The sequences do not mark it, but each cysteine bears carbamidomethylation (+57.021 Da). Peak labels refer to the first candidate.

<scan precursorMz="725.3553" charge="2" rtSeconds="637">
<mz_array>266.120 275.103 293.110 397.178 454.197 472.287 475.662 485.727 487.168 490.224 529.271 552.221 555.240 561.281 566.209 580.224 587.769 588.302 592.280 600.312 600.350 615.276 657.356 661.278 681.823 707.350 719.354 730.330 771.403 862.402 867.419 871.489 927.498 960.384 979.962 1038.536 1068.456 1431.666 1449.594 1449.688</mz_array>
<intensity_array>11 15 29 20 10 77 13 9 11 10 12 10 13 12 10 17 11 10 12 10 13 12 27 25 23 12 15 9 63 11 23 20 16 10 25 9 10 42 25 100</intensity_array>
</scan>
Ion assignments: 472.29 -> y4, 600.35 -> y5 +Q, 657.36 -> y6 +G, 771.40 -> y7 +N, 927.50 -> y9 +GV, 293.11 -> b2 +EY, 580.22 -> b5 +TEG, 1038.54 -> y10-H2O, 275.10 -> b2-H2O, 661.28 -> b6-H2O, 1449.69 -> prec
Call: EYTEGVNGQPSIR (confidence 90%)
Monoisotopic mass: 1448.6896 Da | Error: +4.5 ppm | Cleavages seen: 7 of 12 | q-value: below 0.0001 | Organism: Saccharomyces cerevisiae | Observed mass: 1448.696 Da

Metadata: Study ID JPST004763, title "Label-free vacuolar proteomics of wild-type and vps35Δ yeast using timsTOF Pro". In terms of species, the sample is from Saccharomyces cerevisiae. Sample details: strain: BY4741; material: isolated vacuoles; genotype: vps35 deletion; time: stationary phase. Peptides were produced with trypsin as the protease. MS/MS acquired on timsTOF Pro.